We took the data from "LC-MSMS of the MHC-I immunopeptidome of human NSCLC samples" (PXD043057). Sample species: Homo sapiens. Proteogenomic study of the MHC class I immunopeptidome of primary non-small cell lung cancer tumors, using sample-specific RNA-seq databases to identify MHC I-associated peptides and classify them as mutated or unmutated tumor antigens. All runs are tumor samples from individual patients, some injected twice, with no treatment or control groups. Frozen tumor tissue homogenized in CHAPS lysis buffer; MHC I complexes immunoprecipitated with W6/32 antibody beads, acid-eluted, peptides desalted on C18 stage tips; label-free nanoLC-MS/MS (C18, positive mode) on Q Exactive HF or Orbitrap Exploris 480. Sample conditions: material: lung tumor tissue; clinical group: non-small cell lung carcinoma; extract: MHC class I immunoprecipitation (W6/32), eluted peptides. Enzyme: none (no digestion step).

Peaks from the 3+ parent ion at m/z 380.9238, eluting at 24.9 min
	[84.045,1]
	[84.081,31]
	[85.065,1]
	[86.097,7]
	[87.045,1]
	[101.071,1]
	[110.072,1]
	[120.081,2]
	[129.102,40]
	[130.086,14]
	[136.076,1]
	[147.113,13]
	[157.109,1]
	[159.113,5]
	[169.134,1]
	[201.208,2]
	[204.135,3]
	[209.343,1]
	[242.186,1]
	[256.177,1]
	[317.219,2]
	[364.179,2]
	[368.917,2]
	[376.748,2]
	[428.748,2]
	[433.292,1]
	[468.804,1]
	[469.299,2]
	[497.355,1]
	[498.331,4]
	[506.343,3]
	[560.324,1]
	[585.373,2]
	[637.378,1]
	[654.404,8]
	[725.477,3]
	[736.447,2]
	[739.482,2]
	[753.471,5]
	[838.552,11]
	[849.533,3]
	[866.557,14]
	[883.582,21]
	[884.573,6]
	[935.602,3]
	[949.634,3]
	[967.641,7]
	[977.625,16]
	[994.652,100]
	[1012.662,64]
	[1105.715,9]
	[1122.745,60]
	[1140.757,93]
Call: RVLERVLKK - 99%
Modifications: none | Monoisotopic mass: 1139.7503 Da | Precursor error: -0.6 ppm | Share of listed intensity explained: 61% | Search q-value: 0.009 | Observed mass: 1139.750 Da
Fragment annotation: 147.113 y1, 256.177 b2, 654.404 b5, 753.471 b6, 866.557 b7, 994.652 b8, 129.102 y1-H2O, 130.086 y1-NH3, 120.081 b2-NH3^2+, 637.378 b5-NH3, 736.447 b6-NH3, 849.533 b7-NH3, 977.625 b8-NH3, 725.477 a6, 1140.757 parent, 497.355 int. RVLK, 84.045 E-H2O immonium, 84.081 K-NH3 immonium, 86.097 L/I immonium